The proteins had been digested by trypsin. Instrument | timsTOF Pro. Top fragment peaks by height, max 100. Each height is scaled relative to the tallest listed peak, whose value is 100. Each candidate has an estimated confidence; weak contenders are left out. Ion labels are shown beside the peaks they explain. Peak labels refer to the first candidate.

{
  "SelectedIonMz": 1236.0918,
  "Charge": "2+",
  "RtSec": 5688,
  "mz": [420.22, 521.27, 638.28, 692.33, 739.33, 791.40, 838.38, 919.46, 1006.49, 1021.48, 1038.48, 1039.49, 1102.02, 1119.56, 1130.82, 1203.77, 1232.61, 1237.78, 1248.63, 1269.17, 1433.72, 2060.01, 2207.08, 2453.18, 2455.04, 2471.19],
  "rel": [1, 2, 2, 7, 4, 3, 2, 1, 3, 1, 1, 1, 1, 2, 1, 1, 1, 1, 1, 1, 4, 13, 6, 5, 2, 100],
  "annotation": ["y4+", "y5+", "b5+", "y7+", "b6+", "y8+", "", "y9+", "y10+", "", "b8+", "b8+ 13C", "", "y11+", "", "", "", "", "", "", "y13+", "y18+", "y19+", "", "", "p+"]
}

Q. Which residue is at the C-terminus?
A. Arginine (R)

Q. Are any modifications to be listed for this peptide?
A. No, none.

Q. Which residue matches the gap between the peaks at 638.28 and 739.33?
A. That is a gap of 101.05, so it matches threonine (T) (residue mass 101.05).

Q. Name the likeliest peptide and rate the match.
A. TYFPETWIWQLSQVGNTGSTR
Match confidence: 90%

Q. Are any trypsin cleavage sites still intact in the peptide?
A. None.